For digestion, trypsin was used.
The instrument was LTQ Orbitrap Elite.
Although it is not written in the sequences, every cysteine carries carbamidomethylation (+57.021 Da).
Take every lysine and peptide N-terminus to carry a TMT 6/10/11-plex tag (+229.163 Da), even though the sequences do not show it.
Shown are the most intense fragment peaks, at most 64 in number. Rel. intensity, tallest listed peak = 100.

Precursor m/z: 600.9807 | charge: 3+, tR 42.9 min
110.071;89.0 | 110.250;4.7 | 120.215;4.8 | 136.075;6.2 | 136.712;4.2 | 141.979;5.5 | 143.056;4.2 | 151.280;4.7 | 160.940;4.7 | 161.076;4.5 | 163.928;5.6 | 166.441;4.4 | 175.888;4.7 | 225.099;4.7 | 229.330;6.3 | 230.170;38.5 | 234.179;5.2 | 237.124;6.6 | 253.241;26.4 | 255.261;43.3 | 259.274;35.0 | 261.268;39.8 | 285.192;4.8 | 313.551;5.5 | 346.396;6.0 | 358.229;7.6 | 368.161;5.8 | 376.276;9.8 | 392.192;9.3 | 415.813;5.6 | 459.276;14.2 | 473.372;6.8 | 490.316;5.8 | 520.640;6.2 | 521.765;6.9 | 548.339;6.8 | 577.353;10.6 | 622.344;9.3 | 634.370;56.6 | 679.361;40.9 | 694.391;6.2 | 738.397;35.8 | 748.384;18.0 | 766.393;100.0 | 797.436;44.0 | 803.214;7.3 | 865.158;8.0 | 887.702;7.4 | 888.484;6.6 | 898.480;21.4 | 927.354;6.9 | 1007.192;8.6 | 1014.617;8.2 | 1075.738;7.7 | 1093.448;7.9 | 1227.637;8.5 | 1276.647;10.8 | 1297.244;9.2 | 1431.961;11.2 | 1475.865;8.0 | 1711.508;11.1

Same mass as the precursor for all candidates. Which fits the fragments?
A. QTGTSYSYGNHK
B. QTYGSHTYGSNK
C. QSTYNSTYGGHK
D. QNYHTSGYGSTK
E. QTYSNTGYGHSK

B, QTYGSHTYGSNK.

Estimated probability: 99%
Interpreted peaks: b5 (766.393); imm(H) (110.071); y4 (634.370); y5 (797.436); b4 (679.361); whole tag (230.170); a5 (738.397); y6 (898.480); b5-H2O (748.384); b2 (459.276); y3 (577.353); y1 (376.276); b3 (622.344); b1 (358.229); imm(Y) (136.075); y2 (490.316); int. SH (225.099)